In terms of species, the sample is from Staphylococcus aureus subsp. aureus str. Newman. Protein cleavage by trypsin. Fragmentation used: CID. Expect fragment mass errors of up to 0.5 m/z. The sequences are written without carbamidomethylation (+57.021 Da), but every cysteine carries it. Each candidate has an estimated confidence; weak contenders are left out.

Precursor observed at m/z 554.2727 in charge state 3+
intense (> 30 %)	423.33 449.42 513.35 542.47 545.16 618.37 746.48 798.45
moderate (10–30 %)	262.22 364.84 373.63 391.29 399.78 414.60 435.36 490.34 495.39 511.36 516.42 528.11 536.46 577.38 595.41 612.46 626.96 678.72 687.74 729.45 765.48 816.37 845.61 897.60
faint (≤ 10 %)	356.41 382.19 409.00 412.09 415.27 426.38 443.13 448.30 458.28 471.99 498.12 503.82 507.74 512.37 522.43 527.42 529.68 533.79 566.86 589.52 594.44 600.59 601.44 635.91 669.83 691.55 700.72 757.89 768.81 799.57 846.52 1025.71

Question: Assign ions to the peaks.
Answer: y2 262.22 | y3 391.29 | b8-H2O(2+) 399.78 | b8(2+) 409.00 | y7(2+) 423.33 | b9-H2O(2+) 449.42 | b9(2+) 458.28 | y4 490.34 | b5-H2O or y14(3+) 511.36 | b10-H2O(2+) 513.35 | y9(2+) 516.42 | b10(2+) 522.43 | y10(2+) 566.86 | b11-H2O(2+) 577.38 | y5-NH3 601.44 | b6-H2O 612.46 | y5 618.37 | b12-H2O(2+) 626.96 | b12(2+) 635.91 | b13-H2O(2+) 691.55 | b13(2+) 700.72 | y6 746.48 | b8-H2O 798.45 | b8-H2O isotope 799.57 | b8 816.37 | y7 845.61 | y7 isotope 846.52

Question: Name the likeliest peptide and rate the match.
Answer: EGDKVTGEVQQVEDK (confidence 0.99)

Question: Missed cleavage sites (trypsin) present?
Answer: 1 altogether: after K4.